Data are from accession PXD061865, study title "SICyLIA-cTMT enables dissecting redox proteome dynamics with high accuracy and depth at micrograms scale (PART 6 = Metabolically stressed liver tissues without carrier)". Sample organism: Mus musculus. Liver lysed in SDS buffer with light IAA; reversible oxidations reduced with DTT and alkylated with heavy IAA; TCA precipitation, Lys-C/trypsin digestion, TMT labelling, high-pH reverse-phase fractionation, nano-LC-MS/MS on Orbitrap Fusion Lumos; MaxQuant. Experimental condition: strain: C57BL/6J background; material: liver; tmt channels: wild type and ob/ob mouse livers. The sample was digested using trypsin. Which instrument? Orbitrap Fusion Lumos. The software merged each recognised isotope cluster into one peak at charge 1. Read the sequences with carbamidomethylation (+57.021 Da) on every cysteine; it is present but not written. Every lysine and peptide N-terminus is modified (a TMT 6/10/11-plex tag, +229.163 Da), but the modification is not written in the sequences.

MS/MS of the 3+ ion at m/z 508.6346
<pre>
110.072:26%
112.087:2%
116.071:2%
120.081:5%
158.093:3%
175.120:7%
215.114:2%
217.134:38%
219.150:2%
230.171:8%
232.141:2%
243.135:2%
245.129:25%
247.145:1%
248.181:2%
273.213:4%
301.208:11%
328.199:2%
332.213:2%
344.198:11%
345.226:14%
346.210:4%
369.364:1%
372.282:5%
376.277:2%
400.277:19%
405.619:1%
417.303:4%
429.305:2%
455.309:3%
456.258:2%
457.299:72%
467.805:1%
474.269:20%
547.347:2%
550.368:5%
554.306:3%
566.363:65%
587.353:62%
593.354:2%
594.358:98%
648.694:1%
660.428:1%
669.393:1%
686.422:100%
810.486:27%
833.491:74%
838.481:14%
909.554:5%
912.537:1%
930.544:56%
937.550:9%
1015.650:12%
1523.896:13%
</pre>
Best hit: AVGHPFVIQ(deam)LGR (prob. 99%)
Mods: deamidation on Q9
Error: -0.2 ppm
Share of listed intensity explained: 95%
Bonds covered: 11 of 11
Measured neutral mass: 1522.882 Da
Fragment annotation: y1 +R at 175.120 | y2 +G at 232.141 | y3 +L at 345.226 | y4 +Q(deam) at 474.269 | y5 +I at 587.353 | y6 +V at 686.422 | y7 +F at 833.491 | y8 +P at 930.544 | b1 +A at 301.208 | b2 +V at 400.277 | b3 +G at 457.299 | b4 +H at 594.358 | b5^2 +P at 346.210 | b6 +F at 838.481 | b7 +V at 937.550 | y1-NH3 at 158.093 | y2-NH3 at 215.114 | y3-NH3 at 328.199 | y4-H2O at 456.258 | y6-NH3 at 669.393 | y10-NH3^2 at 554.306 | a1 at 273.213 | a2 at 372.282 | a3 at 429.305 | a4 at 566.363 | a6 at 810.486 | a7 at 909.554 | precursor at 1523.896 | internal-PF-CO at 217.134 | internal-FV-CO at 219.150 | internal-IQ(deam) at 243.135 | internal-PF at 245.129 | internal-FV at 247.145 | internal-PFV at 344.198 | immonium H at 110.072 | immonium R-NH3 at 112.087 | immonium F at 120.081 | cleaved tag at 230.171